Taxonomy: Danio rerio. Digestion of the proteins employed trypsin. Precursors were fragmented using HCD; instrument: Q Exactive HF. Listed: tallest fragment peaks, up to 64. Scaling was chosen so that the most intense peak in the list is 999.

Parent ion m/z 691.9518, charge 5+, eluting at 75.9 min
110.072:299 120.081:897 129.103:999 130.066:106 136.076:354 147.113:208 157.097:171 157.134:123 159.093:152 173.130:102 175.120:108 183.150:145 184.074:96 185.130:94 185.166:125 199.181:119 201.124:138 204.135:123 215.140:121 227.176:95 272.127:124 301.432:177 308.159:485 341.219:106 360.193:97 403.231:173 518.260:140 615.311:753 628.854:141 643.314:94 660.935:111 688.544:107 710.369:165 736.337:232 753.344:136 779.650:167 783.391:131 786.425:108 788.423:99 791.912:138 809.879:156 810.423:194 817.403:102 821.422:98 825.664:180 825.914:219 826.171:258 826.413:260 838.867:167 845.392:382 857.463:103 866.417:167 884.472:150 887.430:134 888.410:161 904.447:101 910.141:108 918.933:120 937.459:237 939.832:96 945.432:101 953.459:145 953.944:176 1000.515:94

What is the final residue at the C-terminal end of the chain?
Residue: lysine (K).

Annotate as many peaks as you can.
147.11 = y1 +K, 204.14 = y2 +G, 403.23 = y4 +AQ, 518.26 = y5 +D, 615.31 = y6 +P, 308.16 = y6^2+, 887.43 = y9 +ASN, 1000.52 = y10 +L, 628.85 = y12^2+ +KK, 157.10 = b2 +GV, 272.13 = b3 +D, 753.34 = b7, 866.42 = b8 +L, 937.46 = b9 +A, 643.31 = b12^2+ +PHN, 736.34 = b14^2+ +AD, 809.88 = b15^2+ +F, 845.39 = b16^2+ +A, 918.93 = b17^2+ +F, 953.94 = b18-NH3^2+, 129.10 = a2, 688.54 = precursor-NH3^5+, 157.13 = internal LA-CO, 173.13 = internal SL-CO, 185.13 = internal LA, 199.18 = internal LL-CO, 201.12 = internal SL, 227.18 = internal LL, 110.07 = imm H, 120.08 = imm F, 136.08 = imm Y

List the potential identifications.
GVDAC[Carbamidomethyl]HLLAPHNADFAFSLYKKLASNPDAQGK - near certain

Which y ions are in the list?
y1, y2, y4, y5, y6, y9, y10 and y12.

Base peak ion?
At m/z 129.103: a2, corresponding to the first 2 residues (GV), charge 1+, minus CO.

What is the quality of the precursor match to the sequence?
The calculated m/z equals 691.9491; accordingly, the error equals +3.9 ppm.